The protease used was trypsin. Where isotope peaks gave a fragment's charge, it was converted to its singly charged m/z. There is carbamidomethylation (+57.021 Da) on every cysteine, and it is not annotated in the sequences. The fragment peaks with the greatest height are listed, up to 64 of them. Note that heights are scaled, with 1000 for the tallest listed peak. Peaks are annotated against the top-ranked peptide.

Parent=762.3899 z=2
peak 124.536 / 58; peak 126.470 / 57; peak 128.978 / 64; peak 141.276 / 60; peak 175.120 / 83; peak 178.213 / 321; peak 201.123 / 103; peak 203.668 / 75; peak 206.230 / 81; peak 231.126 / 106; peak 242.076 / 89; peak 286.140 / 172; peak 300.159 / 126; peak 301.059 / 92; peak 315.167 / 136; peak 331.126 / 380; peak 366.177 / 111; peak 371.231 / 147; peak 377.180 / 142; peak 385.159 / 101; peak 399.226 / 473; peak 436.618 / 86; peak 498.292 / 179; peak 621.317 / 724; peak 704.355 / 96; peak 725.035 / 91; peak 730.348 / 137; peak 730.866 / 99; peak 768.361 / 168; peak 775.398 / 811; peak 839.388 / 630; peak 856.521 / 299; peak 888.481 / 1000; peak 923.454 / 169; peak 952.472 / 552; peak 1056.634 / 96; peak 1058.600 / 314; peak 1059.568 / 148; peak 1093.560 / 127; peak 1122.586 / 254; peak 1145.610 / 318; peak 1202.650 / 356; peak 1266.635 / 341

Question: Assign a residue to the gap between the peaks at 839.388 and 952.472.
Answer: The separation is 113.084, consistent with leucine or isoleucine (L/I) at residue mass 113.084.

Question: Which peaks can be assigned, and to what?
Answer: 175.120: y1+, 621.317: y5+, 768.361: y6+, 839.388: y7+, 952.472: y8+, 1122.586: y10+, 1266.635: y12+, 315.167: b4+, 704.355: y6-CH4SO+, 775.398: y7-CH4SO+, 888.481: y8-CH4SO+, 1145.610: y11-CH4SO+, 371.231: SGIL internal

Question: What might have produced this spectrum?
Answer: {"GSLGSGILAM(ox)PMAFR": "99%"}

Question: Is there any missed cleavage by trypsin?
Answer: There are none.